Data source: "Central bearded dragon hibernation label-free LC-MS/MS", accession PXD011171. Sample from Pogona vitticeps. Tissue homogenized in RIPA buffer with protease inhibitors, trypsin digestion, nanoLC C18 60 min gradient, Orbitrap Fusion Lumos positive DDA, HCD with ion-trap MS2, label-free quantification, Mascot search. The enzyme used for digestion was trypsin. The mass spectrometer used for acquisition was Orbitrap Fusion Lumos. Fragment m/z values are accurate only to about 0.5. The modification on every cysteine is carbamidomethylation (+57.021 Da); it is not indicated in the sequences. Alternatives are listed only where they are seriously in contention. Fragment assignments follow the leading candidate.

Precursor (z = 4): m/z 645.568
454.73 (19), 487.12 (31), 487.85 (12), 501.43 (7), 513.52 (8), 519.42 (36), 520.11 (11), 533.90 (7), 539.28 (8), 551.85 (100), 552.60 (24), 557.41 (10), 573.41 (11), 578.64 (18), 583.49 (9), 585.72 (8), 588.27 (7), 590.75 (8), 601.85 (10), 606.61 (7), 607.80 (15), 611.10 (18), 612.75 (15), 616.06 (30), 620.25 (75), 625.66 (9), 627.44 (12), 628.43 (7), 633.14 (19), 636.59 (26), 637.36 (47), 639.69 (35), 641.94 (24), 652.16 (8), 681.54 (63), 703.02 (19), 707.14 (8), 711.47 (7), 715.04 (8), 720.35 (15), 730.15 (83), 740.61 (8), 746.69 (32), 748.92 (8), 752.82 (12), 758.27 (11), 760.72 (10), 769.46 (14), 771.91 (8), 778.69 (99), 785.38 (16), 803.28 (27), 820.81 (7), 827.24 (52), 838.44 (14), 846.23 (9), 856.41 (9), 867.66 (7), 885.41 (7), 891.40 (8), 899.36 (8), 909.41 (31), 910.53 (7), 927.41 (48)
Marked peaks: 487.12 is y13+++ or y8++, 519.42 is y14+++, 539.28 is b6-H2O, 551.85 is y15+++, 557.41 is b6, 583.49 is y5, 681.54 is y12++, 707.14 is b15++, 720.35 is y6, 730.15 is y13++, 769.46 is b8 or y14-H2O++, 778.69 is y14++, 827.24 is y15++, 856.41 is b9, 909.41 is b10-H2O, 910.53 is b10-H2O M+1, 927.41 is b10
Possible identities: {"SHSGTSPDSAPPPPPPPRPHPSHSR": "firm"}
Modifications: none
Cleavages seen: 9 of 24
Source protein: RalBP1-associated Eps domain-containing protein 1 isoform X6 (REPS1, A0A6J0VJ05)
Position in protein: 541-565
Stretches of unproven order: S1-S6, P7-S9, P16-P19, P21-R25